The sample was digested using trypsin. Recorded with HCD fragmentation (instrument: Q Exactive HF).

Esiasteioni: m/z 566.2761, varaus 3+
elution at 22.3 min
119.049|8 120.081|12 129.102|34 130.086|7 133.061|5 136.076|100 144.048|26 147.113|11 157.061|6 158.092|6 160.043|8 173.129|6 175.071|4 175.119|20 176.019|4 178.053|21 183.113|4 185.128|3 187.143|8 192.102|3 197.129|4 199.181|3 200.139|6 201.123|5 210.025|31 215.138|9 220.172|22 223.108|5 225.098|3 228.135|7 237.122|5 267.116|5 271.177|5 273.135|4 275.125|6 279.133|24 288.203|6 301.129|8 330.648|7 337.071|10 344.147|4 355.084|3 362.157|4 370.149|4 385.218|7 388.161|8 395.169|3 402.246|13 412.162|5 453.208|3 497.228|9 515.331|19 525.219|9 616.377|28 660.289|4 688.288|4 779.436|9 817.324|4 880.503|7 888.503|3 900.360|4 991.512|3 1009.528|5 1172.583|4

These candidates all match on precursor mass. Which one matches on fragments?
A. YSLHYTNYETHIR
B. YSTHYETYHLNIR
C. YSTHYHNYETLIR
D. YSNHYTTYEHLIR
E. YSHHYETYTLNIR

Answer: E (YSHHYETYTLNIR).

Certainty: confident, 99%
Ions assigned:
| m/z | ion |
|---|---|
| 175.119 | y1 |
| 288.203 | y2 |
| 402.246 | y3 |
| 515.331 | y4 |
| 616.377 | y5 |
| 779.436 | y6 |
| 1009.528 | y8 |
| 1172.583 | y9 |
| 388.161 | b3 |
| 525.219 | b4 |
| 688.288 | b5 |
| 817.324 | b6 |
| 158.092 | y1-NH3 |
| 271.177 | y2-NH3 |
| 385.218 | y3-NH3 |
| 991.512 | y8-H2O |
| 370.149 | b3-H2O |
| 900.360 | b7-H2O |
| 223.108 | a2 |
| 497.228 | a4 |
| 660.289 | a5 |
| 187.143 | internal-TL-CO |
| 197.129 | internal-TL-H2O |
| 200.139 | internal-LN-CO |
| 215.138 | internal-TL |
| 225.098 | internal-SH |
| 228.135 | internal-LN |
| 273.135 | internal-HY-CO |
| 275.125 | internal-HH |
| 301.129 | internal-HY |
| 344.147 | internal-SHH-H2O |
| 362.157 | internal-SHH |
| 136.076 | imm. Y |